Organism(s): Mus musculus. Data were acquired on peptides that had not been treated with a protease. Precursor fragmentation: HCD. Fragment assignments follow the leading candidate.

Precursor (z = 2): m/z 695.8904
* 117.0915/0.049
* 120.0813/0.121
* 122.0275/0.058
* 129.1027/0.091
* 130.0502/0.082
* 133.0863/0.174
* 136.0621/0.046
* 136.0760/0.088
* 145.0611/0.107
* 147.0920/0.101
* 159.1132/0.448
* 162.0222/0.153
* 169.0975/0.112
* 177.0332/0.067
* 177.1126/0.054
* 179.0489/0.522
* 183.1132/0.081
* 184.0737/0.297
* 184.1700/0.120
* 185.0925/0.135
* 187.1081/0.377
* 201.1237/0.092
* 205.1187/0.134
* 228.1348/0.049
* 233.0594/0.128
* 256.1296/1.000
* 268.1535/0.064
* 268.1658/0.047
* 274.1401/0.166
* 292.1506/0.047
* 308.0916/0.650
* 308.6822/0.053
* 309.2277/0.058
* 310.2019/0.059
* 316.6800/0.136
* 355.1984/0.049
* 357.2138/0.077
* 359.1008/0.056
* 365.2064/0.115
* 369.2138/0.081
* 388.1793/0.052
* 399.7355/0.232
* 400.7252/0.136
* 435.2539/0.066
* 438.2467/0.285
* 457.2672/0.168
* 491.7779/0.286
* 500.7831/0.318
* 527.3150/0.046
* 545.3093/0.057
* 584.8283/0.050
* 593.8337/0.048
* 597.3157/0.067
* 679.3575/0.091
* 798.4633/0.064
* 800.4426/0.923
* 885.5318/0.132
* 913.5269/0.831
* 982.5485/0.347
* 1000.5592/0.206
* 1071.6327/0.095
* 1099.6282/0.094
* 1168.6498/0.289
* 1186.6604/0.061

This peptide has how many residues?
Number of residues: 14.

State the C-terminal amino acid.
S, serine.

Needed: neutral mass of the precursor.
Applying (m/z − 1.00728) × 2 yields 1389.766 Da.

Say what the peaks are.
int(AP) at 169.0975; int(IS-H2O) at 183.1132; b2 at 185.0925; y2-H2O at 187.1081; int(IS) at 201.1237; y2 at 205.1187; y3-H2O at 274.1401; y3 at 292.1506; b7++ at 365.2064; int(PAIS) at 369.2138; b8++ at 400.7252; b4 at 438.2467; b9++ at 457.2672; b10-H2O++ at 491.7779; b10++ at 500.7831; b12-H2O++ at 584.8283; b12++ at 593.8337; b8 at 800.4426; a9 at 885.5318; b9 at 913.5269; b10-H2O at 982.5485; b10 at 1000.5592; a11 at 1071.6327; b11 at 1099.6282; b12-H2O at 1168.6498; b12 at 1186.6604

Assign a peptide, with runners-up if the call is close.
- [Acetyl]-AAPRPPPAISVSVS (very strong, 99%)